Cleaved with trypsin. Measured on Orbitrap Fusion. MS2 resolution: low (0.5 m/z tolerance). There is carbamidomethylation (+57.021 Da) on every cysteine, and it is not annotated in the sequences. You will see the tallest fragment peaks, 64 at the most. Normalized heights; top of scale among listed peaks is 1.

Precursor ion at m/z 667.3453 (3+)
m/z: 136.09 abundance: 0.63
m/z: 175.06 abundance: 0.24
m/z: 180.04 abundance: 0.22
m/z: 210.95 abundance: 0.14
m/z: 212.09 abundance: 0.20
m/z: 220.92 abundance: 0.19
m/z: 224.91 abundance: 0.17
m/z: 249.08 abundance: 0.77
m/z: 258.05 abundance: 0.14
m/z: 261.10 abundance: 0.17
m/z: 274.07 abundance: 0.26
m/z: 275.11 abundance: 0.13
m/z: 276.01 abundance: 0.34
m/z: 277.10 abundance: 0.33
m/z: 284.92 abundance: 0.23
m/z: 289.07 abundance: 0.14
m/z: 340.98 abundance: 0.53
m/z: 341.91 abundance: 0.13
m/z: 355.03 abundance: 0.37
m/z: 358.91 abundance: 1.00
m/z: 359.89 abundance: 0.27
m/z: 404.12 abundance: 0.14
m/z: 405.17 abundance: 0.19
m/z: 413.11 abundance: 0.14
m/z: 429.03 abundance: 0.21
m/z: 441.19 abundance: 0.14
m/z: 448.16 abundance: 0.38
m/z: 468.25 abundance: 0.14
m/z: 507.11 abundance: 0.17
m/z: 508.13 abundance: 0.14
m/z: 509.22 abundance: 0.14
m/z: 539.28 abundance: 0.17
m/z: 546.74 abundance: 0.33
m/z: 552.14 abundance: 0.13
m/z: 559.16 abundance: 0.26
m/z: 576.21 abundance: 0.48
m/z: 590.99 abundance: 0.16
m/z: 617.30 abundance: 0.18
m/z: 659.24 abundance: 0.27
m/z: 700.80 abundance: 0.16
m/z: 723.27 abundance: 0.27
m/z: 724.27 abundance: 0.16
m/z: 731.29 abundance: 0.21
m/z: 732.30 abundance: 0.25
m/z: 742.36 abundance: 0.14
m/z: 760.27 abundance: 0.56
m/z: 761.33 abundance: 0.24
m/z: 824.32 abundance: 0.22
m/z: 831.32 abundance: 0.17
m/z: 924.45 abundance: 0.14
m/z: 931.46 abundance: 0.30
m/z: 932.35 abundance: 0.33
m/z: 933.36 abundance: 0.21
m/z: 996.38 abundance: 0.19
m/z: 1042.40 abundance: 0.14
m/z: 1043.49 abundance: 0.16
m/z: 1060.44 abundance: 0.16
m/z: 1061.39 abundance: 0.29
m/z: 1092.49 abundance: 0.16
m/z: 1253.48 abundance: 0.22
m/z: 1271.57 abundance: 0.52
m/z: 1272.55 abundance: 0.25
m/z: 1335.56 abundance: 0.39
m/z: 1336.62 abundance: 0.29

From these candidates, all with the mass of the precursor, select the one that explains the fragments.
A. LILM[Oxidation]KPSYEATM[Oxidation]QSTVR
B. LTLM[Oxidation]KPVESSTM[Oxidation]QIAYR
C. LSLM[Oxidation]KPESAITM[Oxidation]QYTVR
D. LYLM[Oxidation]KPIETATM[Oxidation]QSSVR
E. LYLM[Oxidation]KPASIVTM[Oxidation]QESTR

Answer: D

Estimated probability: 99%
Explained peaks:
249.08,a2
136.09,imm Y
576.21,y5
1335.56,y12
448.16,y4
1336.62,y12 iso1
723.27,y6
659.24,y12-H2O^2
274.07,y2
559.16,y5-NH3
732.30,y13^2
175.06,y1
824.32,y7
996.38,y9
724.27,y6 iso1
509.22,a4